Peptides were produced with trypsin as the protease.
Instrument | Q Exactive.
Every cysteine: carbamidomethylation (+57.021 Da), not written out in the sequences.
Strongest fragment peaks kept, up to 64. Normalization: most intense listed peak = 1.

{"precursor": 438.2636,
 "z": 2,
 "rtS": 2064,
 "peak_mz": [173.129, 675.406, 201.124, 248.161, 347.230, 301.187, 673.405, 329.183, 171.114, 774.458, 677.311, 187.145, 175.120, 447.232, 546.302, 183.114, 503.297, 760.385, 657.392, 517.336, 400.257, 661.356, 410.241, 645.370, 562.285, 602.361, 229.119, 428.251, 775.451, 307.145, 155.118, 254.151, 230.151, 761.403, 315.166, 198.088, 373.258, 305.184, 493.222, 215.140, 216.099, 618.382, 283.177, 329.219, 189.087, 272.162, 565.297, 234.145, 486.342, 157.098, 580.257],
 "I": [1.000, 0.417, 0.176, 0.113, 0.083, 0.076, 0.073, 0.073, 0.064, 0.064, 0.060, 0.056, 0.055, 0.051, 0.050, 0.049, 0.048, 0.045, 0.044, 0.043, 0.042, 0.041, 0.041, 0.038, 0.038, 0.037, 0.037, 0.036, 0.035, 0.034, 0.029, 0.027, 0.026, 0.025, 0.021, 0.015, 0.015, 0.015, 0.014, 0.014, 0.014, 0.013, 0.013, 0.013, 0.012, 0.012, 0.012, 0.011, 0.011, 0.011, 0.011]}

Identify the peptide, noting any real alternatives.
1. TVGTGIVTK (prob. 0.99)

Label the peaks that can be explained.
157.098 internal VG | 171.114 internal GI | 173.129 a2 | 183.114 b2-H2O | 198.088 internal GTG-H2O | 201.124 b2 | 216.099 internal GTG | 230.151 a3 | 248.161 y2 | 254.151 internal TGI-H2O | 272.162 internal TGI | 315.166 internal VGTG | 329.183 internal GTGI | 329.219 y3-H2O | 347.230 y3 | 517.336 y5 | 618.382 y6 | 657.392 y7-H2O | 675.406 y7

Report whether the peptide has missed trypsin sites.
No site was missed.

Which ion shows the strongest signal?
The peak at m/z 173.129 belongs to a2, i.e. the first 2 residues (TV), charge 1+, minus CO.